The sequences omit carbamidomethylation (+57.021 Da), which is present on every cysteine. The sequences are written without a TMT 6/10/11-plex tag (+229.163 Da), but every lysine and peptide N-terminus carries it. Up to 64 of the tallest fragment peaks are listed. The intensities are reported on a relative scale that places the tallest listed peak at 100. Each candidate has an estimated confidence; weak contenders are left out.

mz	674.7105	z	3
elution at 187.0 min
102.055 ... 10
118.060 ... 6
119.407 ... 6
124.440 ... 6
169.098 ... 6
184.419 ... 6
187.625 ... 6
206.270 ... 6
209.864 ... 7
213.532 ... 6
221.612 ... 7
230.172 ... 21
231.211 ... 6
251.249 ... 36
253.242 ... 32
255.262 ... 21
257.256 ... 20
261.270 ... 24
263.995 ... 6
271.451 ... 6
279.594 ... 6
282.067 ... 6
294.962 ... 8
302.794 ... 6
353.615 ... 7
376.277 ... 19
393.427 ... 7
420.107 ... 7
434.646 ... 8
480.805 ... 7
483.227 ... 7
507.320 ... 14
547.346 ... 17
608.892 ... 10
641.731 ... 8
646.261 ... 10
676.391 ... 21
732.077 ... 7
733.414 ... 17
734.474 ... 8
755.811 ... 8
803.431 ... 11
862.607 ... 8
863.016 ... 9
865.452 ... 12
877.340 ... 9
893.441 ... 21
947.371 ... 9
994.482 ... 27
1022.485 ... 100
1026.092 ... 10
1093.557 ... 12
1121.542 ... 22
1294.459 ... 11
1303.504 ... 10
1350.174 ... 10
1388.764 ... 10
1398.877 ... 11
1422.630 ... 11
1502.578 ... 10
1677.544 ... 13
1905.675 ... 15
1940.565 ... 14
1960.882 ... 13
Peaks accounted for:
102.055 imm(E)
230.172 intact tag
376.277 y1
507.320 y2
547.346 b3
676.391 b4
733.414 b5
865.452 a6
893.441 b6
1022.485 b7
1093.557 a8
1121.542 b8
Rank 1: FGLEGCEVLIPAMK - very high
Modifications: only the fixed ones
Chemical formula: C86[13C]8H154N18[15N]2O24S2
Intensity explained: 35%
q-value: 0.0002
Order not fixed by the main ion series: F1-L3, L9-A12

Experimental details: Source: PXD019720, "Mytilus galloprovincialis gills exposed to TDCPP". The biological source of the sample is Mytilus galloprovincialis. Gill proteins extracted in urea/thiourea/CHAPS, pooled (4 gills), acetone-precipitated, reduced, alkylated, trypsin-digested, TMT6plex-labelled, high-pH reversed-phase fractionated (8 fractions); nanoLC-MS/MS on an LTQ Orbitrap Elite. Sample conditions: run type: fraction series; material: gills; mixed conditions: control, solvent control (acetone) and TDCPP 10 µg/L at 7 and 28 days; extract: high pH reversed-phase peptide fraction; fraction: fraction 6. The protease used was trypsin. Instrument: LTQ Orbitrap Elite.